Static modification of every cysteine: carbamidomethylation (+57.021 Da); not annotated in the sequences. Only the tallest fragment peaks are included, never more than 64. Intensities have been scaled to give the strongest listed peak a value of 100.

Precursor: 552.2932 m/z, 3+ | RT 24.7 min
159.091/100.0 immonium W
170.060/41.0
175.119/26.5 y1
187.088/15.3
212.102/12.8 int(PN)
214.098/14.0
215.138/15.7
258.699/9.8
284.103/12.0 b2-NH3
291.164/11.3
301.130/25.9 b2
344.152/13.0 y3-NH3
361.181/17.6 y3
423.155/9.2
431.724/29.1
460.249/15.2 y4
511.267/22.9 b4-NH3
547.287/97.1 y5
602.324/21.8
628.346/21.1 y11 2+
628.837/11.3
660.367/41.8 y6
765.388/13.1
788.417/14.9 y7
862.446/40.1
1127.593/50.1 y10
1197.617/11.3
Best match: WNVKPNQQISVGER (very strong)
Modified residues: none | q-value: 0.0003 | Measured neutral mass: 1653.858 Da

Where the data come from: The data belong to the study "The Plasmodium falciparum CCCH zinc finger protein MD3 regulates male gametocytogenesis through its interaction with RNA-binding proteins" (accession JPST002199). Sample conditions: organism: Plasmodium falciparum. Digestion enzyme: trypsin. Fragmentation: HCD.